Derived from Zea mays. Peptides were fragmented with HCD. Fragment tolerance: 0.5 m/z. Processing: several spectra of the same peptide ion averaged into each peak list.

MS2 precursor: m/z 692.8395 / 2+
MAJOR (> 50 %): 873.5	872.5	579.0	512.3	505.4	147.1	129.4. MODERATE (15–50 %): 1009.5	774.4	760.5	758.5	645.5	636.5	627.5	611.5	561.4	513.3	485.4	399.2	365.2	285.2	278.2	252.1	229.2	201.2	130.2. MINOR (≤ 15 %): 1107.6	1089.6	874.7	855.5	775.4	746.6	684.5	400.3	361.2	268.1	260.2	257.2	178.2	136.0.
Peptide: LDFHNFVFSMK (99%)
PTMs: none; Elemental formula: C66H93N15O16S; Calculated mass: 1383.6645 Da; Explained intensity: 67%; Bond coverage: 10 of 10
Assignments: 147.1 y1, 201.2 a2, 229.2 b2, 260.2 y2-H2O, 278.2 y2, 365.2 y3, 485.4 a4, 505.4 y8 2+, 512.3 y4, 513.3 b4, 579.0 y9 2+, 611.5 y5, 627.5 b5 or y10-H2O 2+, 636.5 y10 2+, 758.5 y6, 774.4 b6, 775.4 b6 isotope, 855.5 b7-H2O or y7-NH3, 872.5 y7, 1009.5 y8, 1089.6 b9-H2O, 1107.6 b9